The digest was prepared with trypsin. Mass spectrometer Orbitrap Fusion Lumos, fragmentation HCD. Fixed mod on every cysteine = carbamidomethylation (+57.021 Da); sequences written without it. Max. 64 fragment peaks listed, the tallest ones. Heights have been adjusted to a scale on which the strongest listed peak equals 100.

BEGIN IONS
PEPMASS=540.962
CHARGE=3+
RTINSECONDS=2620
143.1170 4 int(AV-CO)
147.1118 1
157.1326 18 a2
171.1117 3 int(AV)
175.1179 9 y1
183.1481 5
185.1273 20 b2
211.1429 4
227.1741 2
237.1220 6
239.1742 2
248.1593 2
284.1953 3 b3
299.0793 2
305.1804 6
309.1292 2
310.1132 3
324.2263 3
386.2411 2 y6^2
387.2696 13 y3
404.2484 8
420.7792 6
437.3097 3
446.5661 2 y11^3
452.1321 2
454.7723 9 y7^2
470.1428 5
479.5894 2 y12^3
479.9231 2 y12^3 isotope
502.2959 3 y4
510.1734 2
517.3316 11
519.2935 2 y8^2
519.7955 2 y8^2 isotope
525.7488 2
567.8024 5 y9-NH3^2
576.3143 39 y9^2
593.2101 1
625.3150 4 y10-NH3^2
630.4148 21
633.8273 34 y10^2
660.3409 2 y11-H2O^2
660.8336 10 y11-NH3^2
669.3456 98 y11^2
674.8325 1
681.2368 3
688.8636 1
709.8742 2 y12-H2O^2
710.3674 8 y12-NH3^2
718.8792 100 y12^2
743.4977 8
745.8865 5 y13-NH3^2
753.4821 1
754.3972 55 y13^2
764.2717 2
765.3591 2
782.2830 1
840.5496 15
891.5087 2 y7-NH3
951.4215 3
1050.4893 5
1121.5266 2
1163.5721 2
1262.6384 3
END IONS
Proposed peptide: LAVADNEHLRDVLR (prob. 99%)
Chemical formula: C69H117N23O22; Backbone bonds with an ion: 11 of 13; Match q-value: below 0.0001; Precursor neutral mass: 1619.864 Da; Order not shown by the fragments: L9-R10, V12-L13